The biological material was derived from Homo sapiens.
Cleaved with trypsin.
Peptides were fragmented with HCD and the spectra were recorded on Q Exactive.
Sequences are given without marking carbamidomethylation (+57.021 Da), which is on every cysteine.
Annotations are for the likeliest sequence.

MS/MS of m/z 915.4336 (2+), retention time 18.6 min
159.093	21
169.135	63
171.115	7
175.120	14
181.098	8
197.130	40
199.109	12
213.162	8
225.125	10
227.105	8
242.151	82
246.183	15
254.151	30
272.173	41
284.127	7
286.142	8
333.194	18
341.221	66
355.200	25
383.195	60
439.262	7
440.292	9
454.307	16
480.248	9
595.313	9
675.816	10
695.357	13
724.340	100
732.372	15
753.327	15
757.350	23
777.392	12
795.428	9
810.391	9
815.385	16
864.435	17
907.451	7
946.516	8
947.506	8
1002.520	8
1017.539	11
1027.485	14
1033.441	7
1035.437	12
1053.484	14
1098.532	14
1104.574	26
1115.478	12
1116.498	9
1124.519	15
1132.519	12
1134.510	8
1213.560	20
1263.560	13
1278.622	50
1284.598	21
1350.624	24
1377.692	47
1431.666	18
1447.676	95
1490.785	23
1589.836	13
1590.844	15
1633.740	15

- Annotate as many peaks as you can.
  333.194 y2, 695.357 y5, 810.391 y6, 1053.484 y8, 1124.519 y9, 1350.624 y11, 675.816 y11++, 1447.676 y12, 724.340 y12++, 1633.740 y14, 197.130 b2, 254.151 b3, 383.195 b4, 480.248 b5, 169.135 a2, 355.200 a4, 284.127 int GEP, 286.142 int VGE, 159.093 W immonium

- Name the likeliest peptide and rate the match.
    PVGEPPEAGWDYAQWK [very strong]

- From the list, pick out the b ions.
  b2, b3, b4 and b5.